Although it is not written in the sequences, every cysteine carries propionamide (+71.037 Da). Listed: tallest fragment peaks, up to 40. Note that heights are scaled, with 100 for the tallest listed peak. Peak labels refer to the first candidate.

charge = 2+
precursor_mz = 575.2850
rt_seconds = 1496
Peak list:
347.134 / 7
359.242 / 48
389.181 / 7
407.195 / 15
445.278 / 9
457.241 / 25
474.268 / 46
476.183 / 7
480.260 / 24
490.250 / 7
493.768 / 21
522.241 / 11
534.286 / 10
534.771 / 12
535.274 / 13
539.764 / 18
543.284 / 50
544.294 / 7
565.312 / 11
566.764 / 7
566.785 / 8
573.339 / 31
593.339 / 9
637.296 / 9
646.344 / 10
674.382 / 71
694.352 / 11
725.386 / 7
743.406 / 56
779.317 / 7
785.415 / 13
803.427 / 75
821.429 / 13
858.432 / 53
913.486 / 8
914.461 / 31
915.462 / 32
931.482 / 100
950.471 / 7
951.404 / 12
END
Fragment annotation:
  359.242 y3 +ALR
  474.268 y4 +D
  573.339 y5 +V
  674.382 y6 +T
  803.427 y7 +E
  931.482 y8 +Q
  539.764 y9++ +M[Oxidation]
  347.134 b3 +AM[Oxidation]Q
  476.183 b4 +E
  457.241 y4-NH3
  785.415 y7-H2O
  913.486 y8-H2O
  914.461 y8-NH3
  543.284 p-CH4SO++
  566.764 p-NH3++
  915.462 y8-NH3 M+1
Sequences that fit:
* AM[Oxidation]QETVDALR (very strong, 99%)
Modifications: oxidation on M2
Elemental formula: C46H80N14O18S
Mass error: +5.1 ppm
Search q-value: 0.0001
From protein: Kinesin-like protein KIF21A (KIF21A, Q7Z4S6)
Residues: 441-450
Stretches of unproven order: A8-R10

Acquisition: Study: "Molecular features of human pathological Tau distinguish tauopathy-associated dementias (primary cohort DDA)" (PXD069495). The sample comes from Homo sapiens. The sample: material: cerebral cortex; clinical group: chronic traumatic encephalopathy; extract: sarkosyl-insoluble fraction. Proteolysis was carried out with trypsin. The experiment used timsTOF Pro as its mass spectrometer.